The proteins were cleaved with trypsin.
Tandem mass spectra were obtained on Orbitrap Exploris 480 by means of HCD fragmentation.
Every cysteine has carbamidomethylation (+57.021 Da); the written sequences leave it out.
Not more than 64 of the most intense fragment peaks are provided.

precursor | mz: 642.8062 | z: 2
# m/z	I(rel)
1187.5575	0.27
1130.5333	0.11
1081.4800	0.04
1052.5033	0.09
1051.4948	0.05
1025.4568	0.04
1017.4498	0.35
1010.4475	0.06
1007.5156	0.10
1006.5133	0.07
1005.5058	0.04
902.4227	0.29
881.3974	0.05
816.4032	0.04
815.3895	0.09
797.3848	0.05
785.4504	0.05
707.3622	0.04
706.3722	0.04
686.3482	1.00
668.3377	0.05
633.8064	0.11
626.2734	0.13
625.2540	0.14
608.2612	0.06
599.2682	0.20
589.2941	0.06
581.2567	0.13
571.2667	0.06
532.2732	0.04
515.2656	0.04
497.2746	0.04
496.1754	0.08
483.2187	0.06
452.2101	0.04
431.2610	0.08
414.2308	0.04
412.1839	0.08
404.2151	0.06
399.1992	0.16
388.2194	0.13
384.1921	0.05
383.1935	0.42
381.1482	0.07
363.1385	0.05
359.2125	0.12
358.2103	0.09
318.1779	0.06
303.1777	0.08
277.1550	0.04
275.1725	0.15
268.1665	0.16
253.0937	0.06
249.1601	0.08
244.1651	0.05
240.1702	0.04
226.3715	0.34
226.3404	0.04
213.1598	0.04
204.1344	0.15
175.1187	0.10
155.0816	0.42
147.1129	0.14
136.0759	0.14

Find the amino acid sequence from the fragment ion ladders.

At charge 2+, a precursor m/z of 642.8062 gives a neutral mass of 1283.598 Da.

Stepping through the y ions from the C-terminus, beginning from water plus a proton (19.018):
y1 147.1129: +128.0951 = K
y2 204.1344: +57.0215 = G
y3 275.1725: +71.0381 = A
y4 404.2151: +129.0426 = E
y ion 532.2732: +128.0581 = a gap that may be Q, or A + G (this step gives no order)
y ion 589.2941: +57.0209 = G
y ion 686.3482: +97.0541 = P
y ion 815.3895: +129.0413 = E
y ion 902.4227: +87.0332 = S
y ion 1017.4498: +115.0271 = D
y ion 1130.5333: +113.0835 = L/I
y ion 1187.5575: +57.0242 = G
From the end of the y ladder to the whole peptide (MH+): 97.05 = P

The b ladder begins at 1.007 (a proton) and is read from the N-terminus:
b2 155.0816: +154.0743 = a gap that may be G + P (this step gives no order)
b3 268.1665: +113.0849 = L/I
b4 383.1935: +115.0270 = D
b6 599.2682: +216.0747 = a gap that may be D + T, or E + S (this step gives no order)
b ion 881.3974: +282.1292 = an unresolved gap
b ion 1010.4475: +129.0501 = E
b ion 1081.4800: +71.0325 = A
Final b -> MH+ less water: 185.11 = a gap that may be G + K (this step gives no order)

Reading, N- to C-terminus: PGLDSEPG(128.0581 Da)EAGK (unresolved stretches are given as masses). Read L as L or I.

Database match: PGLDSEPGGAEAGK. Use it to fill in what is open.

Gap 128.0581 -> GA (128.059)
Total: 1283.599 Da calculated, 1283.598 Da from the precursor.

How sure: 99%
Ion assignments:
y8 686.35
b2 155.08
b4 383.19
y11 1017.45
y10 902.42
y13 1187.56
b6 599.27
b3 268.17
y2 204.13
y3 275.17
y1 147.11
b6-H2O 581.26
y12 1130.53
parent-H2O++ 633.81
y9 815.39
internal-PGGAE 412.18
y4 404.22
internal-PGGAEA 483.22
y7 589.29
b11 1010.45
y9-H2O 797.38
b10 881.40
y8-H2O 668.34
y6 532.27
a3 240.17
b5-H2O 452.21
b12 1081.48